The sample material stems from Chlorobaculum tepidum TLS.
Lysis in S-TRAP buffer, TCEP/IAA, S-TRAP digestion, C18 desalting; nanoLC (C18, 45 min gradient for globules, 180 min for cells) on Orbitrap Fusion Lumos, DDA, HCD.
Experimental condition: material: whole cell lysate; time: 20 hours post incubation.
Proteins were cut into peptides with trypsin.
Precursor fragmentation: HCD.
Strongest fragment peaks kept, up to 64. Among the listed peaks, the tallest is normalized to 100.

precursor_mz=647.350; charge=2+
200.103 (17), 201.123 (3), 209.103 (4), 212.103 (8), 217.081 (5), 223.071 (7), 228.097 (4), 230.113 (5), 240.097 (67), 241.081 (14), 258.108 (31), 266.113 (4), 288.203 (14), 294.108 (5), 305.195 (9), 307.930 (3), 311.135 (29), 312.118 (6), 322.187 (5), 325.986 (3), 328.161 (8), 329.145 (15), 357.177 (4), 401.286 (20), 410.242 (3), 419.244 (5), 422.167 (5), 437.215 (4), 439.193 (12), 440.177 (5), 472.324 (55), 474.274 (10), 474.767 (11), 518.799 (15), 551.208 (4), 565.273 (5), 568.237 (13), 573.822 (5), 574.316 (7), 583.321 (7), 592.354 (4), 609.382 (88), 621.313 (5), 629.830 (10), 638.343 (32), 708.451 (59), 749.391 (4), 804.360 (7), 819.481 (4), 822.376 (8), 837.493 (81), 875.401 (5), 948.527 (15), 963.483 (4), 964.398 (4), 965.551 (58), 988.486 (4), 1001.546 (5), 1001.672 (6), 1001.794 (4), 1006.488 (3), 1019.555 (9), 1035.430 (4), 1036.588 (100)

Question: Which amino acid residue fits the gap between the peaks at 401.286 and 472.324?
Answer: The gap amounts to 71.038; the matching residue is alanine (A) at residue mass 71.037.

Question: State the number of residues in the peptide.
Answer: 11 residues.

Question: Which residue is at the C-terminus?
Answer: That is arginine (R).

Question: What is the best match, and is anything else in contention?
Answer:
  EQAQEVHALIR | confident

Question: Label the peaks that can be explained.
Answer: 288.203: y2 | 401.286: y3 | 472.324: y4 | 609.382: y5 | 305.195: y5^2 | 708.451: y6 | 837.493: y7 | 965.551: y8 | 1036.588: y9 | 518.799: y9^2 | 258.108: b2 | 329.145: b3 | 822.376: b7 | 1006.488: b9 | 592.354: y5-17 | 819.481: y7-18 | 410.242: y7-18^2 | 948.527: y8-17 | 474.274: y8-18^2 | 474.767: y8-17^2 | 1019.555: y9-17 | 573.822: y10-18^2 | 574.316: y10-17^2 | 240.097: b2-18 | 241.081: b2-17 | 311.135: b3-18 | 312.118: b3-17 | 439.193: b4-18 | 440.177: b4-17 | 568.237: b5-18 | 804.360: b7-18 | 875.401: b8-18 | 988.486: b9-18 | 230.113: a2 | 638.343: parent-18^2 | 200.103: int QA | 209.103: int HA | 322.187: int HAL | 328.161: int QAQ | 357.177: int QEV | 437.215: int EVHA

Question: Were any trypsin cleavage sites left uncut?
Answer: There are none.